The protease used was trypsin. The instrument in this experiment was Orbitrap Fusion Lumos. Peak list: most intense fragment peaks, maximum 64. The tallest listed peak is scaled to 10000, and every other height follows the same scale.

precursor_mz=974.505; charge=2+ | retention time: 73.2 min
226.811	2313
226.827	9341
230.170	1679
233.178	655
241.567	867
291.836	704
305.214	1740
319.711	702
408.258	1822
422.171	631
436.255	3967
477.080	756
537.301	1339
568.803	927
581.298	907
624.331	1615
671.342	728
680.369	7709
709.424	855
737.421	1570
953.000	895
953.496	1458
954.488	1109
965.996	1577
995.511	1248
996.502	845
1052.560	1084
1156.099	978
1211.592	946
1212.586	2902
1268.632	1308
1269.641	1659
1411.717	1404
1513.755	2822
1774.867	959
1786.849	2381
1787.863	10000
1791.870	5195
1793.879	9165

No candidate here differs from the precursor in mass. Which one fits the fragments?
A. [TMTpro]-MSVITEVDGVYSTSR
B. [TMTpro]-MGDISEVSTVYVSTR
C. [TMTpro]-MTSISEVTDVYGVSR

It is C, [TMTpro]-MTSISEVTDVYGVSR. b and y ions matched: 1 for A, 1 for B and 12 for C.

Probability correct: 99%
Marked peaks: 680.369 (y6), 436.255 (b1), 408.258 (a1), 305.214 (tag ion), 1269.641 (b9 isotope), 624.331 (b3), 965.996 (precursor-NH3++), 737.421 (b4), 953.496 (b6), 1411.717 (y13), 537.301 (b2), 1268.632 (b9), 995.511 (y9), 1052.560 (b7), 1211.592 (y11), 581.298 (y5), 709.424 (a4)